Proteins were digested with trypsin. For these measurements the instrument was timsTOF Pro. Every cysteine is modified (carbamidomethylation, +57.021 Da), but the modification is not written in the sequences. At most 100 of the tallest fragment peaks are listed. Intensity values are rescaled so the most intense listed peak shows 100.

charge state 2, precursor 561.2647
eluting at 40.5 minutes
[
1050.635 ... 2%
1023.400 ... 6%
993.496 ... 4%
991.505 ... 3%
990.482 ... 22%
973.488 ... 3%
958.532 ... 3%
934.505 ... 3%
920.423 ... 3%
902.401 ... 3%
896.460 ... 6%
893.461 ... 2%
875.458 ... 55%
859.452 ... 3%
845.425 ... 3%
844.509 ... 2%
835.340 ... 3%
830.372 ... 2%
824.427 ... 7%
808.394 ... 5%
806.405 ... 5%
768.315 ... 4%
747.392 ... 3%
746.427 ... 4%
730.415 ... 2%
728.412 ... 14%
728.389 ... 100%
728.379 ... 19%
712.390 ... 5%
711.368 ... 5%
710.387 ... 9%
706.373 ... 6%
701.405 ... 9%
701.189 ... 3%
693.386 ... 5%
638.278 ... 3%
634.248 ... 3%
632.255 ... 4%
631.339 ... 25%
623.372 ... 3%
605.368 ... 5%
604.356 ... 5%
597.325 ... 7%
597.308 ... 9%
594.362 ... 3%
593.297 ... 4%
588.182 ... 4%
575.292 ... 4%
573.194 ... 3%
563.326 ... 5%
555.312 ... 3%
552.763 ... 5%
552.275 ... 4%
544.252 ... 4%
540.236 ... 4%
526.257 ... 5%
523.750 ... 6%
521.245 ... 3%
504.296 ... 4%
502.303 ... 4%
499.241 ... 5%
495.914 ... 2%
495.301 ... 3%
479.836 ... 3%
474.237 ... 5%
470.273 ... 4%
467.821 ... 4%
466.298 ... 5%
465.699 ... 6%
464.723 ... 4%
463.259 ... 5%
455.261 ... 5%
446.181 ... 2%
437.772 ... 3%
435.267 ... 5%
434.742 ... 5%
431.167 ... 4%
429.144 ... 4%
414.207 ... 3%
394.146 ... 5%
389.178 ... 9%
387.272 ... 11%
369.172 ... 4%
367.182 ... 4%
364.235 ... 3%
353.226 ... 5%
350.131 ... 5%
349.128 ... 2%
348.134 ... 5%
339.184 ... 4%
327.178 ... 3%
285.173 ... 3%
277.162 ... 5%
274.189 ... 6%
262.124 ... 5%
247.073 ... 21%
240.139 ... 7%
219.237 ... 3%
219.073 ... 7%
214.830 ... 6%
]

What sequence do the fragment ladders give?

The neutral mass of the precursor (m/z 561.2647, 2+) is 1120.515 Da.

y ladder, read from the C-terminal end, beginning with water plus a proton (19.018):
y2 274.189: +255.171 = possibly R + V (order not shown)
y3 387.272: +113.083 = L/I
y4 502.303: +115.031 = D
y5 631.339: +129.036 = E
y6 728.389: +97.050 = P
y7 875.458: +147.069 = F
y8 990.482: +115.024 = D
The gap from the last y ion to the whole peptide (MH+) is 131.04, which corresponds to M

b series, read from the N-terminus, beginning at a proton (1.007):
b2 247.073: +246.066 = possibly D + M (order not shown)
b3 394.146: +147.073 = F

Together the steps give MDFPEDL<255.171>, with each open stretch written as its mass. Mass does not tell L from I, so L stands for either.

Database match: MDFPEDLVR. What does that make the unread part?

Gap 255.171 -> VR (255.170)
Calculated mass 1120.522 Da; observed 1120.515 Da.

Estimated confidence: confident
Fragment annotation:
b2	247.07
y2	274.19
y3	387.27
b3	394.15
y4	502.30
precursor-NH3(2+)	552.76
y5	631.34
y6-H2O	710.39
y6-NH3	711.37
y6	728.39
y7	875.46
y8	990.48